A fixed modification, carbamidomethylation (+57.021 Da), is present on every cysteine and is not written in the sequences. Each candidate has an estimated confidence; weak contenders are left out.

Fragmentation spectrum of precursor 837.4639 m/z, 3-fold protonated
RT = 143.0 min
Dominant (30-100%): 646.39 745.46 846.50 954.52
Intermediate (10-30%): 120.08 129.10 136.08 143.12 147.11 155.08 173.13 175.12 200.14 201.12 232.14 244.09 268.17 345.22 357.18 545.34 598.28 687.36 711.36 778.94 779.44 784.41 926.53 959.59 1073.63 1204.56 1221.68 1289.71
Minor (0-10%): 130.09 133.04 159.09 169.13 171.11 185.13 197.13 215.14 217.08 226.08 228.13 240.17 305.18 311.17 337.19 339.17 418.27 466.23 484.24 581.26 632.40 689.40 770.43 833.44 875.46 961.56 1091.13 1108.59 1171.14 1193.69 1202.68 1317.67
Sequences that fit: {"GICSLRPGIPGLSENITVTSIIGR": 0.99}
Modified residues: only the fixed ones | Molecular formula: C108H188N32O34S | Calculated mass: 2509.3686 Da | Mass error: +0.5 ppm | Matched intensity: 74% | Bonds covered: 16 of 23 | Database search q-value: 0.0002 | Order not shown by the fragments: G1-I2, C3-R6, G8-I9, P10-G11, S20-I21
Ion assignments:
imm C(cam): 133.04
a2: 143.12
internal PG: 155.08
b2: 171.11
internal SL-28: 173.13
y1: 175.12
internal IT-18: 197.13
internal NI-28: 200.14
internal SL: 201.12
internal IT: 215.14
internal SE: 217.08
internal EN-18: 226.08
internal NI: 228.13
y2: 232.14
internal EN: 244.09
internal PGI: 268.17
internal ENI-18: 339.17
y3: 345.22
internal ENI: 357.18
internal PGLSE: 484.24
y5: 545.34
internal PGLSEN: 598.28
y6: 646.39
b6: 687.36
y7: 745.46
y15-17^2+: 770.43
y15^2+: 778.94
y15^2+ M+1: 779.44
b7: 784.41
y8: 846.50
a9: 926.53
b9: 954.52
y9: 959.59
y10: 1073.63
b11: 1108.59
a12: 1193.69
y11: 1202.68
b12: 1221.68
y12: 1289.71

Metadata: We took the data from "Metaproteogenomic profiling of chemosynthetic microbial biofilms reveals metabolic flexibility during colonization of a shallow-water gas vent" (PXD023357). The sample: organism: microbial mat metagenome (Epsilon- and Gammaproteobacteria); material: filamentous microbial biofilm; setting: shallow-water marine gas vent, about 3 m depth; extract: total protein, Laemmli buffer and urea, in-gel trypsin digest; method: label-free nanoLC-MS/MS, C18, Q Exactive HF, data-dependent acquisition. Protein cleavage by trypsin.